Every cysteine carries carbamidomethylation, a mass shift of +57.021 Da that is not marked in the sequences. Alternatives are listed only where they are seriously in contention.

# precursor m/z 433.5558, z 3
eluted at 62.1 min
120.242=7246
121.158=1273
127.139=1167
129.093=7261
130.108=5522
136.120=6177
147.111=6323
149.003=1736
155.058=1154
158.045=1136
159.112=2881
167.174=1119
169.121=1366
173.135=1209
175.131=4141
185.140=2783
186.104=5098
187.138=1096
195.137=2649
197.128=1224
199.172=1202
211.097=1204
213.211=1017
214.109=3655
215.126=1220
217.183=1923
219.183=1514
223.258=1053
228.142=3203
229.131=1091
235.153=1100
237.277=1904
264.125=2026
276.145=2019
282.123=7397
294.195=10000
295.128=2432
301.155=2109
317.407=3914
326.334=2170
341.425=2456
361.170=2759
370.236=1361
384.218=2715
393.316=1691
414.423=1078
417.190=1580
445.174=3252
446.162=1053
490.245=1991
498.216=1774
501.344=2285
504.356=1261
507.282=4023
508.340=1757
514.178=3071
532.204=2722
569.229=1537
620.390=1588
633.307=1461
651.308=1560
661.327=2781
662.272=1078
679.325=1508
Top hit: SGHYSFLNVFK
Est. probability: 99%
PTMs: none | Calculated monoisotopic mass: 1297.6455 Da | Precursor error: +0.0 ppm | Matched intensity: 18% | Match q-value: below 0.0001 | Protein match: Decaprenylphosphoryl-beta-D-ribose oxidase (dprE1, A0R607) | Location: 356-366 | Organism: Mycolicibacterium smegmatis
Peak assignments: 147.111 [y1]; 197.128 [y3 2+]; 282.123 [b3]; 384.218 [y6 2+]; 445.174 [b4]; 490.245 [y4-NH3]; 507.282 [y4]; 532.204 [b5]

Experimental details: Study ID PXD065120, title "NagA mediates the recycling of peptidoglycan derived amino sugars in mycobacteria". The sample comes from Mycolicibacterium smegmatis. Experimental condition: material: whole cells; medium: Middlebrook 7H9; time: mid-exponential phase (OD600 0.8); genotype: wild type. Proteins were digested with trypsin. MS instrument: Orbitrap Fusion.